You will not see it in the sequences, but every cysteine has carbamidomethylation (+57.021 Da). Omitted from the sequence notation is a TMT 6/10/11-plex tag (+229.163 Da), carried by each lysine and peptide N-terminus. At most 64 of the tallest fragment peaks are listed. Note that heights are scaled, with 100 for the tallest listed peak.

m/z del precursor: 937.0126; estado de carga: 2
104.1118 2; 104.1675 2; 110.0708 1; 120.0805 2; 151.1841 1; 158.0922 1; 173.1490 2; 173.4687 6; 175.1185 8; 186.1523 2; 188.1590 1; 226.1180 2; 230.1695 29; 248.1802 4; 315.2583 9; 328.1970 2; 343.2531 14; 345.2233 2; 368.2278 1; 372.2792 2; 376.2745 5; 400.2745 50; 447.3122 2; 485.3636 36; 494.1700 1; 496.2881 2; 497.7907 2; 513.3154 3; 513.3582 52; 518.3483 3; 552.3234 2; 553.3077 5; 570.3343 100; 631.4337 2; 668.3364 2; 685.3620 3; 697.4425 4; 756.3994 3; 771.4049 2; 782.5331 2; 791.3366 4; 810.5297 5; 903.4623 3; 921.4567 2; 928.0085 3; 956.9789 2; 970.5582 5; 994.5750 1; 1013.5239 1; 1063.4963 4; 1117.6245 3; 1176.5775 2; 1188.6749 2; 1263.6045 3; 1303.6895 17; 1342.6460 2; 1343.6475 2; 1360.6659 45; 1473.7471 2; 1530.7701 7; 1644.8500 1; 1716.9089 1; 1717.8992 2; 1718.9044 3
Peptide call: LGIPSLCFADGPAGIR - 99%
Modified residues: only the fixed ones
Formula: C81[13C]4H138N21[15N]O23S
Share of listed intensity explained: 88%
Bonds covered: 13 of 15
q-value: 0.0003
Protein: Beta-glucosidase cel3A (CTHT_0046670, G0S9P9)
Position in protein: 136-151
Precursor neutral mass: 1872.011 Da
Labelled peaks: 570.3343 y6; 513.3582 b3; 400.2745 b2; 1360.6659 y13; 485.3636 a3; 230.1695 whole tag; 1303.6895 b10; 343.2531 b1; 315.2583 a1; 175.1185 y1; 1530.7701 y15; 970.5582 b7; 553.3077 y6-NH3; 810.5297 b6; 697.4425 b5; 1063.4963 y10; 903.4623 y9; 513.3154 y5; 928.0085 p-H2O++; 756.3994 y8; 685.3620 y7; 1263.6045 y12; 1117.6245 b8; 1343.6475 y13-NH3; 120.0805 imm F; 328.1970 y3-NH3; 372.2792 a2; 1176.5775 y11; 496.2881 y5-NH3; 782.5331 a6; 226.1180 int. GPA; 668.3364 y7-NH3; 345.2233 y3; 1342.6460 y13-H2O; 1473.7471 y14; 158.0922 y1-NH3; 494.1700 int. CFAD

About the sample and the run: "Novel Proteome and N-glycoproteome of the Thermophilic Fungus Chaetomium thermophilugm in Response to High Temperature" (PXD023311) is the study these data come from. Sample origin: Thermochaetoides thermophila. Digestion of the proteins employed trypsin. These are HCD spectra acquired on Q Exactive Plus.